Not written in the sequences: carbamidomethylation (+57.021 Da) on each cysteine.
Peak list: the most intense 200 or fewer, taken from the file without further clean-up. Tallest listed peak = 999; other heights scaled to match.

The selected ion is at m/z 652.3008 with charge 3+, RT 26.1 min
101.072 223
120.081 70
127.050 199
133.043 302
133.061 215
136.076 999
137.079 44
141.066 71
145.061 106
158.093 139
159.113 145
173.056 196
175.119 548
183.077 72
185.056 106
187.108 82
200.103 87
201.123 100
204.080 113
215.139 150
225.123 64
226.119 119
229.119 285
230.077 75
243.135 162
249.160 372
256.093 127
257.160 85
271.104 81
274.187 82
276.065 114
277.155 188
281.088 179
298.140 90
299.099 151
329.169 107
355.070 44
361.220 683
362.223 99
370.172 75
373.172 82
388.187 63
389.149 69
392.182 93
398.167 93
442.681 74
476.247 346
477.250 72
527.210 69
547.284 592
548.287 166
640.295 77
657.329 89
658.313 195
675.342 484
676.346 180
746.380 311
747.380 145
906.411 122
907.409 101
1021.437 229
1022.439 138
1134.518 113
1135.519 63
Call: GDGSVELYLDCAQADSVR [0.99]
Mods: only the fixed ones
Molecular formula: C80H127N23O32S
Calculated mass: 1953.8738 Da
Error: +3.4 ppm
Matched intensity: 83%
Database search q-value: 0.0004
Protein match: Thrombospondin-4 (Thbs4, Q9Z1T2)
Protein positions: 139-156
Taxon: Mus musculus
Observed mass: 1953.881 Da
Fragment assignments: imm(Y) 136.076, y3 361.220, y5 547.284, y1 175.119, y6 675.342, int. LY-CO 249.160, y4 476.247, y7 746.380, imm(C(cam)) 133.043, int. VE 229.119, y9 1021.437, imm(Q) 101.072, b2 173.056, int. LY 277.155, y6 isotope 676.346, y5 isotope 548.287, int. EL 243.135, b4-H2O 299.099, int. EL-CO 215.139, y7 isotope 747.380, int. SV-CO 159.113, y1-NH3 158.093, y9 isotope 1022.439, y8 906.411, int. DC 276.065, y10 1134.518, y6-H2O++ 329.169, a2 145.061, y8 isotope 907.409, int. VE-CO 201.123, y3 isotope 362.223, b5-H2O 398.167, int. YLD 392.182, y6-H2O 657.329, int. AQ 200.103, y2-NH3 257.160, int. GSVE 373.172, int. SV 187.108, y2 274.187, b7-H2O 640.295, b3 230.077, y4 isotope 477.250, int. LDC 389.149, b6-H2O 527.210, int. EL-H2O 225.123, y10 isotope 1135.519, imm(Y) isotope 137.079

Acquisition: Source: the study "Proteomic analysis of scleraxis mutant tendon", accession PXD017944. Sample organism: Mus musculus. Sample conditions: material: plantaris tendon; genotype: scleraxis mutant; treatment: mechanical overload; time: 14 days overload; extract: 4 M guanidine-HCl soluble fraction. The sample was digested using trypsin. The mass spectrometer used for acquisition was Q Exactive.